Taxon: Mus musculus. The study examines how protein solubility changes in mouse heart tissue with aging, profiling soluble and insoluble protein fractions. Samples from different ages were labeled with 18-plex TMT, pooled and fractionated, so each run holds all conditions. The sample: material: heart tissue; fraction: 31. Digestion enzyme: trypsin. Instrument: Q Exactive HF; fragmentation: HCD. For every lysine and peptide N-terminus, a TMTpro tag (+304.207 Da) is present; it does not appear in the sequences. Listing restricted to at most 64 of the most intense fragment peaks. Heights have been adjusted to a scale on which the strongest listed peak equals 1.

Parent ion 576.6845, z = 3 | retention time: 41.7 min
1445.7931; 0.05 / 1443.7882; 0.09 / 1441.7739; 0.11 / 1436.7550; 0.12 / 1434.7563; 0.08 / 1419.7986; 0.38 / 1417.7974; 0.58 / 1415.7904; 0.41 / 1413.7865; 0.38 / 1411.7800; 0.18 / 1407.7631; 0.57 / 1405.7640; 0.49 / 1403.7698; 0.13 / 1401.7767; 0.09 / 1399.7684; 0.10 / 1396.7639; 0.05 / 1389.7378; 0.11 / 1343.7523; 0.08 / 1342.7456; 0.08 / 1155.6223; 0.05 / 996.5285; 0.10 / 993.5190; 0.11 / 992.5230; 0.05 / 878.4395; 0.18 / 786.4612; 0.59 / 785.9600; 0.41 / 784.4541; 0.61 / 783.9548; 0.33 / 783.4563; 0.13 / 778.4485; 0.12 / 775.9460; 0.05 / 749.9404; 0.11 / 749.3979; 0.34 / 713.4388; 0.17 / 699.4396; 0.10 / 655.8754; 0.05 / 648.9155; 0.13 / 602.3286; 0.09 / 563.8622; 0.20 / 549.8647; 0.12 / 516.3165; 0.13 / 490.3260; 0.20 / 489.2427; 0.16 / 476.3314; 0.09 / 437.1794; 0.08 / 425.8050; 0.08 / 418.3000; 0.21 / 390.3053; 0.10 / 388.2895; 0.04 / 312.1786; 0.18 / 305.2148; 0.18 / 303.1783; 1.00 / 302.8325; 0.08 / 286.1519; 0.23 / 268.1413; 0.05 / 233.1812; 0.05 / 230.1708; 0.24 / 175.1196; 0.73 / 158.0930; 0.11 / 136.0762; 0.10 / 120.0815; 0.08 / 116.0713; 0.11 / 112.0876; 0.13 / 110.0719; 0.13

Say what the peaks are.
175.1196 = y1 +R, 303.1783 = y2 +Q, 489.2427 = y4 +GE, 602.3286 = y5 +L, 749.3979 = y6 +F, 878.4395 = y7 +E, 655.8754 = y8++ +K, 418.3000 = b1 +L, 425.8050 = b2++ +K, 490.3260 = b3++ +E, 563.8622 = b4++ +F, 648.9155 = b6++ +LG, 713.4388 = b7++ +E, 158.0930 = y1-NH3, 286.1519 = y2-NH3, 390.3053 = a1, 112.0876 = Imm-R-NH3, 120.0815 = Imm-F, 305.2148 = intact tag

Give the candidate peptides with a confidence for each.
#1 LKEFLGEQR, probability 0.99

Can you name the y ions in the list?
y1, y2, y4, y5, y6, y7 and y8.

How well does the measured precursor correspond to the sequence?
With a calculated m/z of 576.6815, the error comes to +5.2 ppm.

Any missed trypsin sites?
1 missed, following K2.

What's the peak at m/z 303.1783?
m/z 303.1783: y2, the last 2 residues (QR), charge 1+.